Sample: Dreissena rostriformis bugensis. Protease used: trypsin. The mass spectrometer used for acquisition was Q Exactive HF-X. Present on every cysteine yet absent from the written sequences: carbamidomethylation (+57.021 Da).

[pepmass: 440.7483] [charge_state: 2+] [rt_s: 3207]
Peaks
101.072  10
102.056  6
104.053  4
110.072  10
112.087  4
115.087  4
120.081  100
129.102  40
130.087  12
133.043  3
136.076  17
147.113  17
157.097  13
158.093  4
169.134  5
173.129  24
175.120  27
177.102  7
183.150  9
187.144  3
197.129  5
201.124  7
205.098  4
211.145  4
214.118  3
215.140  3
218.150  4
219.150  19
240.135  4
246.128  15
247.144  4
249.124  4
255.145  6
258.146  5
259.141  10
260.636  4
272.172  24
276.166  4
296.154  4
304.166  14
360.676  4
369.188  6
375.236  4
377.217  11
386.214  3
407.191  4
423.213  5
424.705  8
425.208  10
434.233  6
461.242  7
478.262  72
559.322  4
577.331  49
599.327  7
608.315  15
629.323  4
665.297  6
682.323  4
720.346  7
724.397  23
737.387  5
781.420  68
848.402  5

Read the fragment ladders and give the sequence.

Since the precursor at m/z 440.7483 has charge 2+, its neutral mass is 879.482 Da.

Series: y; read from: C-terminus; start: water plus a proton (19.018):
y1 175.120: +156.102 = R
y2 276.166: +101.046 = T
y3 377.217: +101.051 = T
y4 478.262: +101.045 = T
y5 577.331: +99.069 = V
y6 724.397: +147.066 = F
y7 781.420: +57.023 = G
From the last y ion up to MH+: 99.07 = V

b ladder from the N-terminus, baseline proton = 1.007:
b? 157.097: +156.090 = a mass that would fit R, or G + V
b? 304.166: +147.069 = F

Matched peptide: VGFVTTTR. Calculated mass: 879.481 Da.

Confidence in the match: 99%
Explained peaks:
112.087 → Imm-R-NH3
120.081 → Imm-F
129.102 → a2
157.097 → b2
158.093 → y1-NH3
173.129 → int VT-CO
175.120 → y1
177.102 → int GF-CO
201.124 → int VT
205.098 → int GF
219.150 → int FV-CO
247.144 → int FV
259.141 → y2-NH3
276.166 → y2
304.166 → b3
377.217 → y3
478.262 → y4
559.322 → y5-H2O
577.331 → y5
724.397 → y6
781.420 → y7